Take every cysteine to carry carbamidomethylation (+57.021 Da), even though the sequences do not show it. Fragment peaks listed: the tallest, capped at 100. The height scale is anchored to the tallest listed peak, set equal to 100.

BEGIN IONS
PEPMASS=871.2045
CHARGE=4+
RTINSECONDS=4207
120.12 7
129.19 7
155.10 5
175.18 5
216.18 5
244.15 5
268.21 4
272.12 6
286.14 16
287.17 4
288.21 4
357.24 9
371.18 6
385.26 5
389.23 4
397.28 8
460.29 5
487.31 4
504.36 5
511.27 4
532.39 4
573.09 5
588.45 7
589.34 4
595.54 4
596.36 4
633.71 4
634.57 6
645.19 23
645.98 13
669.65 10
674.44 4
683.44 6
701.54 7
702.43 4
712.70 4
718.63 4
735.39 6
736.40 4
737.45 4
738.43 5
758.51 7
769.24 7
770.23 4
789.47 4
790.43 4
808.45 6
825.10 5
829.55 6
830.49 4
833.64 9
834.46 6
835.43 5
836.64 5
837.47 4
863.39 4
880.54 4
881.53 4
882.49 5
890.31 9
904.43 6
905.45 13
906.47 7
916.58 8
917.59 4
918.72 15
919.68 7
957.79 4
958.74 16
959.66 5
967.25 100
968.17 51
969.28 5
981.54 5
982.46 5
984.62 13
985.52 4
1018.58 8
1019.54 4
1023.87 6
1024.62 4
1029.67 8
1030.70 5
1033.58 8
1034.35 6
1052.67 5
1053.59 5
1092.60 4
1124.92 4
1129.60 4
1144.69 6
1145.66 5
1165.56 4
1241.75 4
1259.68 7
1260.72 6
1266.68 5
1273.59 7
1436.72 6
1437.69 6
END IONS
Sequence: LGDVFPVNHTADVAIPGLENYDDLSKLQATLR, 0.99
Elemental formula: C155H245N41O50
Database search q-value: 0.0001
From protein: Calponin-homology (CH) domain-containing protein (A0A913WYH0)
Residues: 2113-2144
Protein's organism: Exaiptasia diaphana
Assignments: {"120.12": "Imm-F", "175.18": "y1", "286.14": "b3", "357.24": "a4", "385.26": "b4", "389.23": "y3", "460.29": "y4", "532.39": "b5", "588.45": "y5", "645.19": "y17+++", "701.54": "y6", "829.55": "y7", "830.49": "y7 13C", "833.64": "y14++", "890.31": "y15++", "916.58": "y8", "917.59": "y8 13C", "918.72": "y16++", "958.74": "y17-NH3++", "967.25": "y17++", "984.62": "y27+++", "1029.67": "y9", "1144.69": "y10", "1145.66": "y10 13C", "1241.75": "y11-H2O", "1259.68": "y11", "1260.72": "y11 13C", "1266.68": "b12", "1436.72": "b14", "1437.69": "b14 13C"}

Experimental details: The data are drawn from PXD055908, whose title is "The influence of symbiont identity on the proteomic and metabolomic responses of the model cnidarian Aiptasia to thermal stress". Source species: Exaiptasia diaphana. Sample details: material: host tissue fraction (symbionts removed). Protein digestion was performed with trypsin. The spectra come from Orbitrap Fusion Lumos, and fragmentation was by HCD. Fragment m/z values are accurate only to about 0.5.